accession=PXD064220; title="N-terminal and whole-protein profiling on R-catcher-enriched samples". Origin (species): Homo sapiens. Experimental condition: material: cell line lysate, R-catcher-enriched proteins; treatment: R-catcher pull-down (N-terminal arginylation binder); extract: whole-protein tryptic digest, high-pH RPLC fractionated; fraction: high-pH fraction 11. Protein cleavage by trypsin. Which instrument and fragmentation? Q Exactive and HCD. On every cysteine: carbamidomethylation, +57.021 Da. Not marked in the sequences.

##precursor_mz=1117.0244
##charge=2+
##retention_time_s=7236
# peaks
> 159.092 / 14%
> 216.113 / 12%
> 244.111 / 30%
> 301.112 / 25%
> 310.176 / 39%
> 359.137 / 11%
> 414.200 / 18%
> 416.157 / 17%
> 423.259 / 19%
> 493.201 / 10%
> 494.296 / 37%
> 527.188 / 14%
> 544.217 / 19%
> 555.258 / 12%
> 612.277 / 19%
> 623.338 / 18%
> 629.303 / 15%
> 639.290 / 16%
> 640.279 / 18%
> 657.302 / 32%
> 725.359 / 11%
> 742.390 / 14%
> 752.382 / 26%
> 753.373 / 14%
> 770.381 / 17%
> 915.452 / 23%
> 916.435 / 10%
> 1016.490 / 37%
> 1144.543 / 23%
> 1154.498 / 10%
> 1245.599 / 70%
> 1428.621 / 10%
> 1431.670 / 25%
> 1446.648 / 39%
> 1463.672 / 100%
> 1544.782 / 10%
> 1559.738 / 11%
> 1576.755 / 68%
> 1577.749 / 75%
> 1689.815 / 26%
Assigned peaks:
m/z 310.176: y2
m/z 423.259: y3
m/z 494.296: y4
m/z 623.338: y5
m/z 752.382: y6
m/z 915.452: y7
m/z 1016.490: y8
m/z 1144.543: y9
m/z 1245.599: y10
m/z 1463.672: y11
m/z 1576.755: y12
m/z 1689.815: y13
m/z 244.111: b2
m/z 416.157: b4
m/z 544.217: b5
m/z 657.302: b6
m/z 770.381: b7
m/z 1446.648: y11-NH3
m/z 1559.738: y12-NH3
m/z 527.188: b5-NH3
m/z 639.290: b6-H2O
m/z 640.279: b6-NH3
m/z 216.113: a2
m/z 629.303: a6
m/z 742.390: a7
m/z 301.112: internal-GDQ
m/z 359.137: internal-WGD
m/z 414.200: internal-GDQL
m/z 159.092: imm. W
m/z 1577.749: y12 13C
Top hit: GWGDQLIW(diox)TQTYEEALYK (prob. 0.90)
Calculated mass: 2232.0375 Da | Mass error: -1.5 ppm | Matched intensity: 87% | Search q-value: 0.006 | From protein: Anterior gradient protein 2 homolog (AGR2, O95994) | Location: 47-64 | Measured neutral mass: 2232.034 Da | Order not fixed by the main ion series: G1-W2, G3-D4, Y17-K18